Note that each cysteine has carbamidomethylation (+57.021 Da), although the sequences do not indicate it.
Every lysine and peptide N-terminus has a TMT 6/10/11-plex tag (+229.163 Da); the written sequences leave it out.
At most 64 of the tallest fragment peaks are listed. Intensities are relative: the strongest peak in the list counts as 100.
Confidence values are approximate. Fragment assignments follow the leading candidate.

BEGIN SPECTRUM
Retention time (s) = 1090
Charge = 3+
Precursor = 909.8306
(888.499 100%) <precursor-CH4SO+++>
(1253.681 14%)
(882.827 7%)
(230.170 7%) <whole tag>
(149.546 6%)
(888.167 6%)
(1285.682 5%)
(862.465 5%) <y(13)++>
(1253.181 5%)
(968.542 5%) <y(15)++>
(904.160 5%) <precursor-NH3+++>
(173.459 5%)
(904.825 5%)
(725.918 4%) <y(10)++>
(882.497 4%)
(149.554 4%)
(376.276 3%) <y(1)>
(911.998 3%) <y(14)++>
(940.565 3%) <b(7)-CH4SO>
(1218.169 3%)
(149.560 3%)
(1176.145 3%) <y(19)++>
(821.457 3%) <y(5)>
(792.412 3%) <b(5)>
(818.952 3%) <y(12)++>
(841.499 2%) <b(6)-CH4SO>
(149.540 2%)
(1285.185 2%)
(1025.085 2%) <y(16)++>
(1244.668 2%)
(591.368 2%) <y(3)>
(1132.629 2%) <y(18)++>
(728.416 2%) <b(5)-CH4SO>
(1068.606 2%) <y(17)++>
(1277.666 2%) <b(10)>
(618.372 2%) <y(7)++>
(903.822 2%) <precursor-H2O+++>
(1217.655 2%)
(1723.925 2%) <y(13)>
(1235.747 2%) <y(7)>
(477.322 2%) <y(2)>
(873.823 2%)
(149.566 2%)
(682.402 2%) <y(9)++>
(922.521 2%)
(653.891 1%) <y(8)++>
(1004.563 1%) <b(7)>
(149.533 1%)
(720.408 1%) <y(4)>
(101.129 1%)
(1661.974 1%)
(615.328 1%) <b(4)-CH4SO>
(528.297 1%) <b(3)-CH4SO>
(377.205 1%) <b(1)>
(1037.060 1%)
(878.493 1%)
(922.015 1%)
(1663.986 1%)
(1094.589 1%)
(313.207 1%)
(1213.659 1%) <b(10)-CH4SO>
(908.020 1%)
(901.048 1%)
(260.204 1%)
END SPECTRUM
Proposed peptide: M(+15.99)SQSIIVSGESGAGKTENTK, very strong
Calculated mass: 2726.4729 Da
Matched intensity: 66%
Bonds covered: 17 of 19
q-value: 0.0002
Protein's organism: Homo sapiens
Residues whose order the peaks leave open: G9-E10, G14-K15

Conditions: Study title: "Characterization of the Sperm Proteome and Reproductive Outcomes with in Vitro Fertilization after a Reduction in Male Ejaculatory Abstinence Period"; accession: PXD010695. Sample organism: Homo sapiens. Sample details: material: sperm from semen; clinical group: normal. The digesting enzyme was trypsin. The spectra come from Orbitrap Fusion, and fragmentation was by HCD.